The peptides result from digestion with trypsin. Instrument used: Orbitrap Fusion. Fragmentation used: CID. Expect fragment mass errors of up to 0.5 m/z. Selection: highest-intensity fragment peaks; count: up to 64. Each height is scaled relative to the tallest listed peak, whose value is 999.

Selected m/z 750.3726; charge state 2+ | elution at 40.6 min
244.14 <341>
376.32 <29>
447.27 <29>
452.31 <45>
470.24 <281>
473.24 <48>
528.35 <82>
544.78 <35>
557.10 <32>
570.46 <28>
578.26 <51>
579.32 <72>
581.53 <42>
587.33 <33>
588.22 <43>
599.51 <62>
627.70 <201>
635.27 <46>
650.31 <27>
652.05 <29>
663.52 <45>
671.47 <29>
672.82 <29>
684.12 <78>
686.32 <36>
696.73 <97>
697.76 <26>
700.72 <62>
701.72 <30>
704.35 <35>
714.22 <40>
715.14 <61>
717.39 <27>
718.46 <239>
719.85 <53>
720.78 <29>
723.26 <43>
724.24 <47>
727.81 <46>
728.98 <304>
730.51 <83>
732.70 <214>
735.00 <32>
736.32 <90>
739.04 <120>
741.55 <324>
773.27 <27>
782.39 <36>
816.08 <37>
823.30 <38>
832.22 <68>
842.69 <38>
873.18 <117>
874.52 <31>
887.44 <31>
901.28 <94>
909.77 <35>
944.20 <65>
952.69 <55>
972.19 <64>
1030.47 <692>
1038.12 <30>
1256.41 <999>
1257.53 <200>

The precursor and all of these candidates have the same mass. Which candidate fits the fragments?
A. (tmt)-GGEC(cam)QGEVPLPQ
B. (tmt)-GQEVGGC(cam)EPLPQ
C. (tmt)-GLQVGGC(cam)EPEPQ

Best fit: C
Matched b and y ions per candidate: 4 for A, 4 for B and 13 for C.

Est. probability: 99%
Ion assignments: 244.14 is y2, 470.24 is y4, 528.35 is b3, 741.55 is precursor-H2O++, 873.18 is y8, 901.28 is b7, 1030.47 is b8, 1256.41 is b10, 1257.53 is b10 13C